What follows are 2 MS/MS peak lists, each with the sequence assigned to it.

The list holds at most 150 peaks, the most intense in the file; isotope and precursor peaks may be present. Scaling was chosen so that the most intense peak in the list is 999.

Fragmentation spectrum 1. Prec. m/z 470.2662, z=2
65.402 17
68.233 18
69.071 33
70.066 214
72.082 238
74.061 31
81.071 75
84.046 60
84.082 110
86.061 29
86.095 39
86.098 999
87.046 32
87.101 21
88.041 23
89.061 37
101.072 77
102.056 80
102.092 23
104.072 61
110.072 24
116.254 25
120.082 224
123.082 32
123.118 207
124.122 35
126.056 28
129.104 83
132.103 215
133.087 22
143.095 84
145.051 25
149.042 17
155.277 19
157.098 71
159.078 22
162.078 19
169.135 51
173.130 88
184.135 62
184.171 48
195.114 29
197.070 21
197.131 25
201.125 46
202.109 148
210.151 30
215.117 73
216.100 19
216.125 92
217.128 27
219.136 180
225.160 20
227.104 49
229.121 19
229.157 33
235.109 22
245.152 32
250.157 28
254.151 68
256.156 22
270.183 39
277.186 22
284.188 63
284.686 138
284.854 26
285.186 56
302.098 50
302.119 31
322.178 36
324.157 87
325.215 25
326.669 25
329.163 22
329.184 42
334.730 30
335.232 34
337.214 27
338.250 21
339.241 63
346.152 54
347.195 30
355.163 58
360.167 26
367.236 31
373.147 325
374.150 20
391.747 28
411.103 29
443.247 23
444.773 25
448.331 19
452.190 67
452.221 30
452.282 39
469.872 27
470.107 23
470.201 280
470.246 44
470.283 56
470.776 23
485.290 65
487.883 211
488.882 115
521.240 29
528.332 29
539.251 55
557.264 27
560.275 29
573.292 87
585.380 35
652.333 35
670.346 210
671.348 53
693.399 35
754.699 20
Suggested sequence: VGIPPEQSL 99%
Precursor error: +11.2 ppm
Observed mass: 938.518 Da
Residues the ladder does not order: V1-G2, P5-E6
Annotated peaks:
132.103  y1+
219.136  y2+
347.195  y3+
573.292  y5+
670.346  y6+
157.098  b2+
270.183  b3+
367.236  b4+
201.125  y2-H2O+
329.184  y3-H2O+
652.333  y6-H2O+
129.104  a2+
339.241  a4+
324.157  PPE internal
355.163  PEQ internal
452.221  PPEQ internal
539.251  PPEQS internal
70.066  P immonium
72.082  V immonium
84.046  E-H2O immonium
86.098  L/I immonium
101.072  Q immonium
102.056  E immonium
87.101  L/I immonium isotope
671.348  y6+ isotope

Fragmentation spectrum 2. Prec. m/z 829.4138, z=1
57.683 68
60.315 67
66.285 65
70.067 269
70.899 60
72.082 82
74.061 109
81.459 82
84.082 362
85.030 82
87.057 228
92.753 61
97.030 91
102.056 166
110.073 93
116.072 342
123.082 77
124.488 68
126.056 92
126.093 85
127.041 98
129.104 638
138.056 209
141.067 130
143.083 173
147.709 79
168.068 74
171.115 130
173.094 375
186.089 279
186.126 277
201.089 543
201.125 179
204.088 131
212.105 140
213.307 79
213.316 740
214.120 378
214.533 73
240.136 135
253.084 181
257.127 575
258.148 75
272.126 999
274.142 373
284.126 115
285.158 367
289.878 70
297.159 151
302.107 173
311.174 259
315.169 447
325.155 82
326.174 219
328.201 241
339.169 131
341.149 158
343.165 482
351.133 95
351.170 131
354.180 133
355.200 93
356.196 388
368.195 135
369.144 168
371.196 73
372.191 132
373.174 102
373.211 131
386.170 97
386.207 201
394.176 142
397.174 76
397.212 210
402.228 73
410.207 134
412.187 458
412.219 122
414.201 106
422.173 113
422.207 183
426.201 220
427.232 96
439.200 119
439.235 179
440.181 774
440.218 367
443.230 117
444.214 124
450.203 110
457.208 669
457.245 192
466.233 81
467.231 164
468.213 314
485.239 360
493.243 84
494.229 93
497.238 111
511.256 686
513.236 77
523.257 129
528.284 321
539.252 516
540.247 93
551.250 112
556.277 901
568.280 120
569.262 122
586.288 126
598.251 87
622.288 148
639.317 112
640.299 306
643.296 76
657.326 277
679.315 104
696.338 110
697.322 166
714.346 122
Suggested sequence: AEAANVTGP 99%
Precursor error: +10.6 ppm
Observed mass: 828.407 Da
Residues the ladder does not order: A1-E2
Annotated peaks:
116.072  y1+
173.094  y2+
274.142  y3+
373.211  y4+
201.089  b2+
272.126  b3+
343.165  b4+
457.208  b5+
556.277  b6+
657.326  b7+
714.346  b8+
355.200  y4-H2O+
325.155  b4-H2O+
439.200  b5-H2O+
440.181  b5-NH3+
539.252  b6-NH3+
639.317  b7-H2O+
640.299  b7-NH3+
696.338  b8-H2O+
697.322  b8-NH3+
315.169  a4+
528.284  a6+
240.136  VTG-H2O internal
257.127  AAN internal
258.148  VTG internal
285.158  ANV internal
356.196  AANV internal
372.191  NVTG internal
386.170  EAAN internal
386.207  ANVT internal
70.067  P immonium
72.082  V immonium
74.061  T immonium
87.057  N immonium
102.056  E immonium
540.247  b6-NH3+ isotope

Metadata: The sample comes from Homo sapiens. The study examines how knocking out single genes of the HLA class I antigen processing and presentation machinery (B2M, TAP1, TAP2, TAPBP, IRF2, PDIA3, ERAP1, GANAB, SPPL3, CANX, CALR) in isogenic HAP1 cells changes the presented immunopeptidome compared with wild type cells. Three biological replicates per clone were immunoprecipitated for HLA-I peptides and measured by DDA and DIA, alongside shotgun proteomics. The samples were not digested with a protease. The instrument was Q Exactive HF, and the fragmentation method was HCD.